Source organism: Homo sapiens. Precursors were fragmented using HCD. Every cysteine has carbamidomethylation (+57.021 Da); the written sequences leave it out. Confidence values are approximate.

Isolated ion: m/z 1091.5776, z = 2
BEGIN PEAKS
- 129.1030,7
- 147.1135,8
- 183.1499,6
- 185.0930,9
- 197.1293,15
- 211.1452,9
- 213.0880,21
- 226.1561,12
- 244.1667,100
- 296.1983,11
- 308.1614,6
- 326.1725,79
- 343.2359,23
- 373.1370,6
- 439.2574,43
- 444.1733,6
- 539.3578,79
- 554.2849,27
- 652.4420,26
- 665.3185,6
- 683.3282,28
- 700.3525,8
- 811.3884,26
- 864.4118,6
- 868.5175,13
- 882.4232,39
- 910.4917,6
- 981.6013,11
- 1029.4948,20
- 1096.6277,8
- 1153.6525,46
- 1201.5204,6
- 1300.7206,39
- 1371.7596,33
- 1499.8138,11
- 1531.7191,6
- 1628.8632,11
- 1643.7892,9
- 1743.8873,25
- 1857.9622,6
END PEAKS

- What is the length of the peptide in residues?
  It has 20 residues.

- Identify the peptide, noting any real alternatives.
  DPLLDEQAFGDLTDLPVVPK 99%

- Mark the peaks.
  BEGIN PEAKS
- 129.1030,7 [y1-H2O]
- 147.1135,8 [y1]
- 183.1499,6 [int. PL-CO]
- 185.0930,9 [a2]
- 197.1293,15 [int. PV]
- 211.1452,9 [int. PL]
- 213.0880,21 [b2]
- 226.1561,12 [y2-H2O]
- 244.1667,100 [y2]
- 296.1983,11 [int. PVV]
- 308.1614,6 [b3-H2O]
- 326.1725,79 [b3]
- 343.2359,23 [y3]
- 373.1370,6 [int. DEQ]
- 439.2574,43 [b4]
- 444.1733,6 [int. DEQA]
- 539.3578,79 [y5]
- 554.2849,27 [b5]
- 652.4420,26 [y6]
- 665.3185,6 [b6-H2O]
- 683.3282,28 [b6]
- 700.3525,8 [?]
- 811.3884,26 [b7]
- 864.4118,6 [b8-H2O]
- 868.5175,13 [y8]
- 882.4232,39 [b8]
- 910.4917,6 [?]
- 981.6013,11 [y9]
- 1029.4948,20 [b9]
- 1096.6277,8 [y10]
- 1153.6525,46 [y11]
- 1201.5204,6 [?]
- 1300.7206,39 [y12]
- 1371.7596,33 [y13]
- 1499.8138,11 [y14]
- 1531.7191,6 [?]
- 1628.8632,11 [y15]
- 1643.7892,9 [b15]
- 1743.8873,25 [y16]
- 1857.9622,6 [?]
END PEAKS

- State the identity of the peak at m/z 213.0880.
  The m/z 213.0880 peak is b2, meaning the first 2 residues (DP), charge 1+.